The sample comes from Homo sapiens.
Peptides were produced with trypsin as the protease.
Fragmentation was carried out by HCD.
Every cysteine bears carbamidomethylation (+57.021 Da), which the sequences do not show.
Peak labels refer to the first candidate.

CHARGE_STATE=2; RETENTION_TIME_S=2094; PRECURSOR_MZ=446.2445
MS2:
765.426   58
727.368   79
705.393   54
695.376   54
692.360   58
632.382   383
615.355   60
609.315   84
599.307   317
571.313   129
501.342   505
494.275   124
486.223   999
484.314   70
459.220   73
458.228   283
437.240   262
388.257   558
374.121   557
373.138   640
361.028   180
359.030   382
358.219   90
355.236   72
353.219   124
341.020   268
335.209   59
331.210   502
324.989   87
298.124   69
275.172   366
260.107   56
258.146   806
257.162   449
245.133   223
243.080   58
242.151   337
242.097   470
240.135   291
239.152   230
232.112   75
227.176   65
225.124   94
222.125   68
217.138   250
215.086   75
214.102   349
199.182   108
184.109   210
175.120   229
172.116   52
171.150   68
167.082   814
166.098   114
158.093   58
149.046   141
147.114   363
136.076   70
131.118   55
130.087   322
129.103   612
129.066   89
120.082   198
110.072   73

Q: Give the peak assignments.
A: 129.103 is y1-H2O; 130.087 is y1-NH3; 147.114 is y1; 199.182 is int LI-CO; 217.138 is int ML-CO; 227.176 is int LI; 232.112 is a2; 242.097 is b2-H2O; 242.151 is int IQ; 243.080 is b2-NH3; 245.133 is int ML; 257.162 is y2-H2O; 258.146 is y2-NH3; 260.107 is b2; 275.172 is y2; 355.236 is int LIQ; 358.219 is int MLI; 373.138 is b3-H2O; 374.121 is b3-NH3; 388.257 is y3; 437.240 is prec-H2O 2+; 484.314 is y4-NH3; 486.223 is b4-H2O; 501.342 is y4; 599.307 is b5-H2O; 615.355 is y5-NH3; 632.382 is y5; 727.368 is b6-H2O

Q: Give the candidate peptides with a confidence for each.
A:
  QMMLIQK (99%)

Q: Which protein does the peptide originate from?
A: GRIP and coiled-coil domain-containing protein 2 (GCC2, Q8IWJ2), residues 37 to 43.

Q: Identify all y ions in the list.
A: y1, y2, y3, y4 and y5.

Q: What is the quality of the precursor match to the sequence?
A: The mass error is +3.0 ppm, as the calculated m/z is 446.2432.

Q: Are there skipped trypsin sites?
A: Missed cleavages: none.